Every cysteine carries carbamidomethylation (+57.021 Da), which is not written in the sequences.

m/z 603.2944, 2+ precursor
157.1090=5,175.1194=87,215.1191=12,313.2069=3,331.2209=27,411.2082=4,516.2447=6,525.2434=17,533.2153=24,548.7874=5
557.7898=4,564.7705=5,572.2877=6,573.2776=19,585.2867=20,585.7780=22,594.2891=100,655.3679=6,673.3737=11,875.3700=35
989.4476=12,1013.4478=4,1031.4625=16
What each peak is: 594.2891 [prec-H2O++] | 175.1194 [y1] | 875.3700 [b8] | 331.2209 [y2] | 533.2153 [b4] | 525.2434 [y9++] | 1031.4625 [b9] | 673.3737 [y6] | 516.2447 [b9++] | 655.3679 [y6-H2O] | 157.1090 [y1-H2O]
Possible identities: {"RCTDAVGDRR": "90%"}
Elemental formula: C45H80N20O17S
Monoisotopic mass: 1204.5731 Da
Share of listed intensity explained: 74%
Cleavages seen: 4 of 9
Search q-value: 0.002
Precursor neutral mass: 1204.574 Da

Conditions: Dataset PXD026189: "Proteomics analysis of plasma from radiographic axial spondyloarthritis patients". The sample comes from Homo sapiens. Peptides were generated by digestion with trypsin. The instrument used was Q Exactive HF.